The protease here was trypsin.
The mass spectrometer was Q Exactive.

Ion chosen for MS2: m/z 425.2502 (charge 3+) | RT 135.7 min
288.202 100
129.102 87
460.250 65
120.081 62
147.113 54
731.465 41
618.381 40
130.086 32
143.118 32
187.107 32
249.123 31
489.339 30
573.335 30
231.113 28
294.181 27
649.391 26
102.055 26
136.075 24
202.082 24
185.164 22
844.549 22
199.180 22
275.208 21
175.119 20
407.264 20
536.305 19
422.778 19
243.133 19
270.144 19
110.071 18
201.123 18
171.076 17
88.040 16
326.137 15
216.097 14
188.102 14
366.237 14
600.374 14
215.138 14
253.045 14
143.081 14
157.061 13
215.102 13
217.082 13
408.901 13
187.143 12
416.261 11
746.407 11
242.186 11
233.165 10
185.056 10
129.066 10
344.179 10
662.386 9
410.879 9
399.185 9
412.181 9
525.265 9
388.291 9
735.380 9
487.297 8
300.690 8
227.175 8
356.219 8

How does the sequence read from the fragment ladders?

Taking the precursor at m/z 425.2502 with its charge of 3+, we get a neutral mass of 1272.729 Da.

y series, reading in from the C-terminus, initial value water plus a proton (19.018):
y1 147.113: +128.095 = K
y2 275.208: +128.095 = K
y3 388.291: +113.083 = L/I
y4 489.339: +101.048 = T
y5 618.381: +129.042 = E
y6 731.465: +113.084 = L/I
y7 844.549: +113.084 = L/I
Interval from the last y ion to the full peptide (MH+): 429.19 = a stretch that the mass alone does not identify

These steps get as far as (429.19 Da)LLETLKK, leaving the gaps open. Each L may be isoleucine.

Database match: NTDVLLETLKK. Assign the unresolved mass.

NTDV weighs 429.186, for the gap of 429.19.
Total: 1272.729 Da calculated, 1272.729 Da from the precursor.

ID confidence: 0.99
Peaks accounted for:
Imm-D: 88.040
Imm-E: 102.055
y1-H2O: 129.102
y1-NH3: 130.086
y1: 147.113
a2: 188.102
b2: 216.097
y2: 275.208
y5-H2O++: 300.690
int LET: 344.179
int LLE: 356.219
y6++: 366.237
y3: 388.291
b4-H2O: 412.181
y7++: 422.778
y4: 489.339
b5-H2O: 525.265
y5-H2O: 600.374
y5: 618.381
y6: 731.465
y7: 844.549